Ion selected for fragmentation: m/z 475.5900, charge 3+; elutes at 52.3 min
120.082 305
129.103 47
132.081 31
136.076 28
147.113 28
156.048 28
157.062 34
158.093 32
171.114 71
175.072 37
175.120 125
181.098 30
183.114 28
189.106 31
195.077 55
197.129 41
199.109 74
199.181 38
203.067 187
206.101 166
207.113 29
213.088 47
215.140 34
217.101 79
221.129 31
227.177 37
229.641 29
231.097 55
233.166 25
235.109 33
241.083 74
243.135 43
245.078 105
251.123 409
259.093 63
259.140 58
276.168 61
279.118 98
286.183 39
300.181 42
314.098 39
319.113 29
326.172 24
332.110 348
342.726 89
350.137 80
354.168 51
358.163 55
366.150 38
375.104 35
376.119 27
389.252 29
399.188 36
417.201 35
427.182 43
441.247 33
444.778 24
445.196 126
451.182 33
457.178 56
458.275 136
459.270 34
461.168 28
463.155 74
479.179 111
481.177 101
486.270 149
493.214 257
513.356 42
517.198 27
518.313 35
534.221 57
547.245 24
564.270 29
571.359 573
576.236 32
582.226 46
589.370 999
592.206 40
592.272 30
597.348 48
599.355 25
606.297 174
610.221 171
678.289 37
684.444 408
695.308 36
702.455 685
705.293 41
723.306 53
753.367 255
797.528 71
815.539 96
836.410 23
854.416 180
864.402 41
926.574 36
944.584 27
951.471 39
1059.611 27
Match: MFSDEILLSLTR (0.99)
Modifications: none
Elemental formula: C63H105N15O20S
Precursor error: +7.1 ppm
Explained intensity: 66%
Observed mass: 1423.748 Da
Order not fixed by the main ion series: M1-F2, L8-S9
Assigned peaks: Imm-F 120.08 | y(1)-NH3 158.09 | SD-CO internal 175.07 | y(1) 175.12 | LT-H2O internal 197.13 | IL-CO internal 199.18 | SD internal 203.07 | FS-CO internal 207.11 | LT internal 215.14 | IL internal 227.18 | y(4)-H2O 2+ 229.64 | FS internal 235.11 | EI internal 243.14 | DE internal 245.08 | a(2) 251.12 | y(2)-NH3 259.14 | y(2) 276.17 | b(2) 279.12 | y(5)-H2O 2+ 286.18 | SDE-H2O internal 314.10 | SDE internal 332.11 | y(6)-H2O 2+ 342.73 | FSD internal 350.14 | DEI internal 358.16 | b(3) 366.15 | y(3) 389.25 | SDEI internal 445.20 | y(4)-H2O 458.28 | FSDE internal 479.18 | b(4) 481.18 | y(5)-H2O 571.36 | a(5) 582.23 | y(5) 589.37 | b(5)-H2O 592.21 | b(5) 610.22 | y(6)-H2O 684.44 | a(6) 695.31 | y(6) 702.46 | b(6)-H2O 705.29 | b(6) 723.31 | y(7)-H2O 797.53 | y(7) 815.54 | y(8)-H2O 926.57 | y(8) 944.58 | y(9) 1059.61

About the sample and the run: Sample from Homo sapiens. The digestion used trypsin. Peptide fragmentation: HCD.